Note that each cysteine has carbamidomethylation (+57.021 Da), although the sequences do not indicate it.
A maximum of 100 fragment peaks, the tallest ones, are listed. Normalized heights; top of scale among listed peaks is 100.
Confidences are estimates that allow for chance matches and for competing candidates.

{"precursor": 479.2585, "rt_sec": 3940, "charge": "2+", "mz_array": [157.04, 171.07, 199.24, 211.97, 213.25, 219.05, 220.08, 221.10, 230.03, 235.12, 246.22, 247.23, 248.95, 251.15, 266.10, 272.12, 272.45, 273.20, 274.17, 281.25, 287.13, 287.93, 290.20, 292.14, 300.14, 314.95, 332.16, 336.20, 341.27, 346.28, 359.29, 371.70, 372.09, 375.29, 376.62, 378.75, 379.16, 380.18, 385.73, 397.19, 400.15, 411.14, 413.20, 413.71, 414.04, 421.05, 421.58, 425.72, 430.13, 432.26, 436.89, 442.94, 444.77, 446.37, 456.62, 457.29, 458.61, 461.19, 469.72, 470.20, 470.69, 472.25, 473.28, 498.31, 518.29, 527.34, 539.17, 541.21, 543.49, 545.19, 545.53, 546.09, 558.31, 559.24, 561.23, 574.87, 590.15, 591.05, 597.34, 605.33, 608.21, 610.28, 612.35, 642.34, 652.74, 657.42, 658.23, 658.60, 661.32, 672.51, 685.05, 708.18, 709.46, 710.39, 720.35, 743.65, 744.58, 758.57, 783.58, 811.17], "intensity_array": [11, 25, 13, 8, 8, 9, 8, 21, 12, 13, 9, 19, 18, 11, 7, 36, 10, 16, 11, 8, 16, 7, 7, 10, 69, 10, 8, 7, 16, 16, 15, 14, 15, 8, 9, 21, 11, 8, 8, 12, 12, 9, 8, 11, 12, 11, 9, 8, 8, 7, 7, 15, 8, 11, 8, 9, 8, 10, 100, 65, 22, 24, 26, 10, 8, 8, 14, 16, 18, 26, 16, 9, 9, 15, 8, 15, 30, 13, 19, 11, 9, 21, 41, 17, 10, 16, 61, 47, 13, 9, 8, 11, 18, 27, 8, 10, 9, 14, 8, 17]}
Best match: IWLDAPSR
Assignment confidence: 0.90
Mass error: -5.8 ppm
Matched intensity: 19%
Bonds covered: 5 of 7
Protein: Tyrosine-protein kinase ephrin type A/B receptor-like domain-containing protein (AB1Y20_000854, A0AB34K6J3)
Position in protein: 521-528
Organism: Prymnesium parvum
Observed mass: 956.502 Da
Residues the ladder does not order: I1-W2, P6-S7
Assignments:
y3 +PSR	359.29
y4 +A	430.13
y5 +D	545.19
y6 +L	658.23
b2 +IW	300.14
b7	783.58
y1-H2O	157.04
y5-H2O	527.34
a2	272.12
precursor-H2O 2+	470.20

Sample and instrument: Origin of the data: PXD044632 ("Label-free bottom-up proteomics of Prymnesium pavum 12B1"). The material is from Prymnesium parvum. Recorded for this sample: strain: 12B1; material: lyophilized cell pellet; extract: tryptic peptides (urea/SDS lysate). Proteins were cut into peptides with trypsin. Peptides were fragmented with CID and the spectra were recorded on Orbitrap Fusion. Fragments were measured at unit resolution, so match them within 0.5 m/z.